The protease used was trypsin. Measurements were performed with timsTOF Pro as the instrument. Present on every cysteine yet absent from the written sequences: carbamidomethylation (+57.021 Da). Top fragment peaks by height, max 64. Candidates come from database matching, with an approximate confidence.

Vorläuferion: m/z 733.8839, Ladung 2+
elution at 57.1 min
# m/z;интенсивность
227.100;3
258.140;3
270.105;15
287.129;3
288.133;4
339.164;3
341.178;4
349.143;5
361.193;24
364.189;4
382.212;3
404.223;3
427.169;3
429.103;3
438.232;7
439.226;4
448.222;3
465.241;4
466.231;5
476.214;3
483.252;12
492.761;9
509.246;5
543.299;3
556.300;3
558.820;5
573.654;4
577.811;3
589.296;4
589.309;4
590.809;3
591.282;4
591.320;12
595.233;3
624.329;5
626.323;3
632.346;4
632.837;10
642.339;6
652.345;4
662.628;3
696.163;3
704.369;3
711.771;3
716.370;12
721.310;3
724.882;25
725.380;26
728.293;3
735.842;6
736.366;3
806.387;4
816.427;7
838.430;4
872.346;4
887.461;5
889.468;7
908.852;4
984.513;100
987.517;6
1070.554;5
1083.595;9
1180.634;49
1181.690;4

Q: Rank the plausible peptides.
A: QGTPVPANILDWR (99%)

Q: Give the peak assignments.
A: 270.11 = b3-17, 287.13 = b3, 361.19 = y2, 465.24 = b5-18, 466.23 = b5-17, 476.21 = y3, 483.25 = b5, 492.76 = y8(2+), 589.31 = y4, 624.33 = internal PANILD, 632.35 = y11-18(2+), 632.84 = y11-17(2+), 724.88 = precursor-18(2+), 725.38 = precursor-17(2+), 816.43 = y6, 887.46 = y7, 984.51 = y8, 1083.60 = y9, 1180.63 = y10

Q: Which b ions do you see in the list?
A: b3 and b5.

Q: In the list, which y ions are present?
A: y2, y3, y4, y6, y7, y8, y9 and y10.

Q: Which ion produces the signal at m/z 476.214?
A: What appears at m/z 476.214 is y3, namely the last 3 residues (DWR), charge 1+.